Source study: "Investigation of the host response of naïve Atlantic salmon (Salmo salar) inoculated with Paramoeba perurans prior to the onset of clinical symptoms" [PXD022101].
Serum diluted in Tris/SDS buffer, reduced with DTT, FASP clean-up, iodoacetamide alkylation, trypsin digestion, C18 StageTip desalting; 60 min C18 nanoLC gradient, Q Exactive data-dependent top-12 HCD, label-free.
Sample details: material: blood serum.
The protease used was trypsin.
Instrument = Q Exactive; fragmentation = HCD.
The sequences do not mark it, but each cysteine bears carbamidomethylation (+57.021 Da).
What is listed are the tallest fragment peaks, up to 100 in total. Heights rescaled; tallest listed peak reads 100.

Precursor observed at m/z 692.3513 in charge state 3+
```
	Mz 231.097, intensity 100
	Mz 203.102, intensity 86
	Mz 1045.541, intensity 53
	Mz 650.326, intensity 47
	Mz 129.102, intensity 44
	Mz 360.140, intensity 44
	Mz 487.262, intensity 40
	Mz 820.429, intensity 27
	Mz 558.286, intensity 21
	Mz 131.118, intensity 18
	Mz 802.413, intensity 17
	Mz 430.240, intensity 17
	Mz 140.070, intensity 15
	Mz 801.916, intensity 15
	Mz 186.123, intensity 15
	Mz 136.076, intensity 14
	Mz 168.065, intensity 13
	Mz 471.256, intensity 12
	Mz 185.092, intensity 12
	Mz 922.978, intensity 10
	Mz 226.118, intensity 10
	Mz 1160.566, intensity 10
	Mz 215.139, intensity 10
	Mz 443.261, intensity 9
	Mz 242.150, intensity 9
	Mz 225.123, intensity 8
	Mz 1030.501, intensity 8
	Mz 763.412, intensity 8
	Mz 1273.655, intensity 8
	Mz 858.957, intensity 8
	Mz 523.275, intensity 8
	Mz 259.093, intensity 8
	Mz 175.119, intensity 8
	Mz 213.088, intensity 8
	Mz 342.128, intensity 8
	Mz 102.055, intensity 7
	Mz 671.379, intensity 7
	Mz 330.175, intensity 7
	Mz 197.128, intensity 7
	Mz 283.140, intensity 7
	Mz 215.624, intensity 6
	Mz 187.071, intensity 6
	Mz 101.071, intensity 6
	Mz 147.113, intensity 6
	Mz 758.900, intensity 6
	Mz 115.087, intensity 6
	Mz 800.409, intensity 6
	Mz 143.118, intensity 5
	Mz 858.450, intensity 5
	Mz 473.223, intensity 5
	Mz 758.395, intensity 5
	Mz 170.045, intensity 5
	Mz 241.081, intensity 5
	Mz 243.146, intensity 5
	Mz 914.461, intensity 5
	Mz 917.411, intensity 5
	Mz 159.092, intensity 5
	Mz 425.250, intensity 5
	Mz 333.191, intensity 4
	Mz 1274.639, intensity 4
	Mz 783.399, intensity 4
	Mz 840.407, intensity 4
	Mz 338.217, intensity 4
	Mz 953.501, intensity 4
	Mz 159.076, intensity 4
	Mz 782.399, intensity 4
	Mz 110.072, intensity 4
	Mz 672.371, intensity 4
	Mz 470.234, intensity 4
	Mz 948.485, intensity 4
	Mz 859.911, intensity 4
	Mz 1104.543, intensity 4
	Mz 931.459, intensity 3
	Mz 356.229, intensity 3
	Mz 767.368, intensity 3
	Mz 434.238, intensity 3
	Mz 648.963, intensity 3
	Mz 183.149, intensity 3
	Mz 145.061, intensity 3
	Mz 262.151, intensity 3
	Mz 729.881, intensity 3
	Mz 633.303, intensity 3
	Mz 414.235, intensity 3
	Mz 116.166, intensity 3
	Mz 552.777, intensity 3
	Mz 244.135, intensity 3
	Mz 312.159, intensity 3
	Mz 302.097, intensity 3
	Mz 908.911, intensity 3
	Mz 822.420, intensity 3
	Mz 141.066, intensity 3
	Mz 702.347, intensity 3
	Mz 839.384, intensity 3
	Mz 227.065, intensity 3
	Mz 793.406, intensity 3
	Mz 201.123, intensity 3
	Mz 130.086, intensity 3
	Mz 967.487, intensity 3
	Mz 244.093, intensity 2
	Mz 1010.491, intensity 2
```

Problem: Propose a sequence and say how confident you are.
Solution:
- TEELSGGKLDPQGLYGPASR: confident

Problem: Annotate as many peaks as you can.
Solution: 231.10 -> b2, 203.10 -> a2, 1045.54 -> y10, 650.33 -> y6, 360.14 -> b3, 487.26 -> y5, 820.43 -> y8, 802.41 -> y8-H2O, 430.24 -> y4, 801.92 -> y16^2+, 186.12 -> internal GK, 136.08 -> immonium Y, 922.98 -> y18^2+, 226.12 -> internal PQ, 1160.57 -> y11, 1030.50 -> b10, 763.41 -> y7, 1273.66 -> y12, 858.96 -> y17^2+ 13C, 523.28 -> y10^2+, 259.09 -> internal EE, 175.12 -> y1, 213.09 -> b2-H2O, 342.13 -> b3-H2O, 102.06 -> immonium E, 330.18 -> internal SGGK, 283.14 -> internal PQG, 215.62 -> y4^2+, 101.07 -> immonium Q, 758.90 -> y15^2+ 13C, 858.45 -> y17^2+, 473.22 -> b4, 758.40 -> y15^2+, 241.08 -> internal EE-H2O, 243.15 -> internal GGK, 914.46 -> y18-NH3^2+, 333.19 -> y3, 159.08 -> internal AS, 470.23 -> y5-NH3, 948.49 -> y9, 931.46 -> y9-NH3, 356.23 -> internal GGKL, 145.06 -> internal SG, 262.15 -> y2, 729.88 -> y14^2+, 633.30 -> y6-NH3, 414.24 -> internal GKLD, 244.14 -> y5^2+, 141.07 -> internal AS-H2O, 793.41 -> y16-NH3^2+, 201.12 -> internal LS